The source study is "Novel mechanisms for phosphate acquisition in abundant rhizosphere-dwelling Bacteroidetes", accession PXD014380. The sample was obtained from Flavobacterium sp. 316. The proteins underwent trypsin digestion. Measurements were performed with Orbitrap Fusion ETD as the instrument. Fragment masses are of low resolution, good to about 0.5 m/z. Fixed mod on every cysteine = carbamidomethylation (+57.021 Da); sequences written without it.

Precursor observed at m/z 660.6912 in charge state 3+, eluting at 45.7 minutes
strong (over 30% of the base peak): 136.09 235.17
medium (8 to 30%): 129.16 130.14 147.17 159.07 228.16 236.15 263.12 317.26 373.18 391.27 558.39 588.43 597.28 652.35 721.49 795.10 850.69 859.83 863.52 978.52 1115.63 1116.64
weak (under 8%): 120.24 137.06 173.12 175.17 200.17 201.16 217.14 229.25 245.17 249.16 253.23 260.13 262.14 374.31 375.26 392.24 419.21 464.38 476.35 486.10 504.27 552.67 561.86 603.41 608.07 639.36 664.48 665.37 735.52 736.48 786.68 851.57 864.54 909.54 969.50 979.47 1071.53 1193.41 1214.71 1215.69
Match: YVEFNLVHDKGTLFGLK (confidence 0.99)
Mods: none
Elemental formula: C94H142N22O25
Explained intensity: 62%
Bonds covered: 13 of 16
Observed mass: 1979.052 Da
Order not fixed by the main ion series: Y1-V2, G11-L13
Ion assignments:
  136.09 imm(Y)
  235.17 a2
  859.83 y15++
  1115.63 y10
  263.12 b2
  558.39 y10++
  129.16 y1-H2O
  1116.64 y10 M+1
  147.17 y1
  850.69 y15-H2O++
  795.10 y14++
  317.26 y3
  721.49 y13++
  863.52 y8
  978.52 y9
  159.07 y3++
  735.52 y7
  464.38 y4
  979.47 y9 M+1
  664.48 y12++
  260.13 y2
  1214.71 y11
  864.54 y8 M+1
  608.07 y11++
  736.48 y7 M+1
  245.17 b2-H2O